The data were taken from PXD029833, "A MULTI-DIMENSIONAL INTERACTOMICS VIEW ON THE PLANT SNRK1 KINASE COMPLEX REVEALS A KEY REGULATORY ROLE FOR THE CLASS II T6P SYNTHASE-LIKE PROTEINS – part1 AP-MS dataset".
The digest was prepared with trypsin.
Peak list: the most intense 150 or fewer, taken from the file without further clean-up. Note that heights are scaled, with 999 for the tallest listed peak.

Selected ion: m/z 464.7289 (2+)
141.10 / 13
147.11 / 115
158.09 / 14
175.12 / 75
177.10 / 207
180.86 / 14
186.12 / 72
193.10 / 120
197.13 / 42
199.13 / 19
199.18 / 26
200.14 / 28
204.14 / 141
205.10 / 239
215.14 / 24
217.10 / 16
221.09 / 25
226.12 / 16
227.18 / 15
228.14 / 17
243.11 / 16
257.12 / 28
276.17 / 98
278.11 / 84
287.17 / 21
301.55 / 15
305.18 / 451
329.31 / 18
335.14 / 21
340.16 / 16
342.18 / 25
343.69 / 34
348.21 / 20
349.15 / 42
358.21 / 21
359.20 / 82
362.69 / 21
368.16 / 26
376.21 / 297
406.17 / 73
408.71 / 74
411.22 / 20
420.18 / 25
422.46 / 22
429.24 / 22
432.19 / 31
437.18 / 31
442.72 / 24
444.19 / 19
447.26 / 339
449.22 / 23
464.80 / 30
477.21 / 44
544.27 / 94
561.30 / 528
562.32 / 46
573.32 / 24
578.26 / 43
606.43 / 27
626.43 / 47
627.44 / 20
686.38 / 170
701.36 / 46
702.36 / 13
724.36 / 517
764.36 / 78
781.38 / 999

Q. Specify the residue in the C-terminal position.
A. Residue: lysine (K).

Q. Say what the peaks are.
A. {"147.11": "y1", "204.14": "y2", "305.18": "y3", "376.21": "y4", "447.26": "y5", "561.30": "y6", "724.36": "y7", "362.69": "y7++", "781.38": "y8", "205.10": "b2", "368.16": "b3", "186.12": "y2-H2O", "287.17": "y3-H2O", "358.21": "y4-H2O", "429.24": "y5-H2O", "544.27": "y6-NH3", "177.10": "a2", "340.16": "a3", "193.10": "int(GY-CO)", "221.09": "int(GY)", "257.12": "int(NAA)", "278.11": "int(YN)", "335.14": "int(GYN)", "349.15": "int(YNA)", "406.17": "int(GYNA)"}

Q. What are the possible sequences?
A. FGYNAATGK - secure